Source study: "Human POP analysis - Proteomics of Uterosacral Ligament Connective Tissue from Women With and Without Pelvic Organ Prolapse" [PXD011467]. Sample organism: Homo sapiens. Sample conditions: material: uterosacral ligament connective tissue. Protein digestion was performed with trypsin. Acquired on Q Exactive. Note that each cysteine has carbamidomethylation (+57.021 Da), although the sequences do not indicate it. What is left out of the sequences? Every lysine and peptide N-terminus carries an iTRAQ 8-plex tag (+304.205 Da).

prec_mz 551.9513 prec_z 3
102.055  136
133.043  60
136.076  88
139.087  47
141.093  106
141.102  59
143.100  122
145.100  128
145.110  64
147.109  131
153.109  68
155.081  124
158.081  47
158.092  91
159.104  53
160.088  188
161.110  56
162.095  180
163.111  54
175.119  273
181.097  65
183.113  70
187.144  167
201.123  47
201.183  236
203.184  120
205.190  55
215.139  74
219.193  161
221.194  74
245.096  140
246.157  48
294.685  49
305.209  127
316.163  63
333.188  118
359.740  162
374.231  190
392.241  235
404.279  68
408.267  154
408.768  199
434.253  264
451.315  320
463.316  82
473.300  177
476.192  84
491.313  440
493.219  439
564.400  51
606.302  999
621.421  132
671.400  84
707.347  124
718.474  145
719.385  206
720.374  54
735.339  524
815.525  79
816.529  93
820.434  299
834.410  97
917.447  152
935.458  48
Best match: EGDEVTLICSAR, 99%
Modifications: only the fixed ones | Molecular formula: C61[13C]7H116N19[15N]O25S | Calculated monoisotopic mass: 1652.8346 Da | Precursor mass error: -1.6 ppm | Backbone bonds with an ion: 9 of 11 | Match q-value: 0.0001 | Source protein: Basal cell adhesion molecule (BCAM, P50895) | Taxon: Homo sapiens | Observed mass: 1652.832 Da
Assignments: 102.055 imm. E, 133.043 imm. C(cam), 158.092 y1-NH3, 175.119 y1, 246.157 y2, 305.209 intact tag, 316.163 y3-NH3, 333.188 y3, 434.253 b1, 476.192 y4-NH3, 493.219 y4, 606.302 b3, 707.347 a4, 719.385 y6, 735.339 b4, 820.434 y7, 834.410 b5, 917.447 b6-H2O, 935.458 b6